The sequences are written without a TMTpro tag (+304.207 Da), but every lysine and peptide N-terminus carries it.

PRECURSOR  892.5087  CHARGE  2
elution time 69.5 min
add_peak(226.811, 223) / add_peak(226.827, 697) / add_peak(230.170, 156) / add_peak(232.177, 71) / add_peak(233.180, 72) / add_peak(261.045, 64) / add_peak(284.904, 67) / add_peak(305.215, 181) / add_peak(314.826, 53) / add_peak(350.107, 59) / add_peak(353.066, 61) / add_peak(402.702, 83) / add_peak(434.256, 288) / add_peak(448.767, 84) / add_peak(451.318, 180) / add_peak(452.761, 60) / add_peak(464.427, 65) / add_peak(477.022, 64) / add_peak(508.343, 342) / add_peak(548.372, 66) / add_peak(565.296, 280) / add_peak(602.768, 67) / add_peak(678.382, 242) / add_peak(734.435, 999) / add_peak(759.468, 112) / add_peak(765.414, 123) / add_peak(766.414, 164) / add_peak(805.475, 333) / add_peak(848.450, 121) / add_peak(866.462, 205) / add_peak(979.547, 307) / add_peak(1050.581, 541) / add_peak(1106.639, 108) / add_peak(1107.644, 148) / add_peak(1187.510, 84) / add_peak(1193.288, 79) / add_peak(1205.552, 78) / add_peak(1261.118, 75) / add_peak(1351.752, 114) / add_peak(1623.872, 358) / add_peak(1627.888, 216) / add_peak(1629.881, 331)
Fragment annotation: 451.318 -> y1+ +K | 508.343 -> y2+ +G | 734.435 -> y4+ +PE | 805.475 -> y5+ +A | 1106.639 -> y8+ +STL | 434.256 -> b1+ +E | 565.296 -> b2+ +M | 678.382 -> b3+ +L | 765.414 -> b4+ +S | 866.462 -> b5+ +T | 979.547 -> b6+ +L | 1050.581 -> b7+ +A | 848.450 -> b5-H2O+ | 305.215 -> intact tag | 1107.644 -> y8+ iso1
Interpretation: EMLSTLAPEGK
Est. probability: 0.99
Other candidates: none
Modified residues: only the fixed ones | Molecular formula: C66[13C]14H136N14[15N]4O24S | Calculated mass: 1783.0047 Da | Mass error: -1.0 ppm | Matched intensity: 55% | Backbone bonds with an ion: 9 of 10 | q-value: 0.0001 | Protein match: Phosphonates-binding protein (B9G79_03830, A0A1Z3N5L2) | Measured neutral mass: 1783.003 Da | Order not fixed by the main ion series: P8-E9

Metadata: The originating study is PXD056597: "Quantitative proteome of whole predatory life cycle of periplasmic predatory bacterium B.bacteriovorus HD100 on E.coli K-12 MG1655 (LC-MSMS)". The biological material was derived from Bdellovibrio bacteriovorus HD100. The sample: strain: HD100 and K-12 MG1655; material: cell pellet; genotype: wild type; medium: Ca/HEPES buffer. Proteolytic enzyme: trypsin. The data come from Orbitrap Fusion Lumos.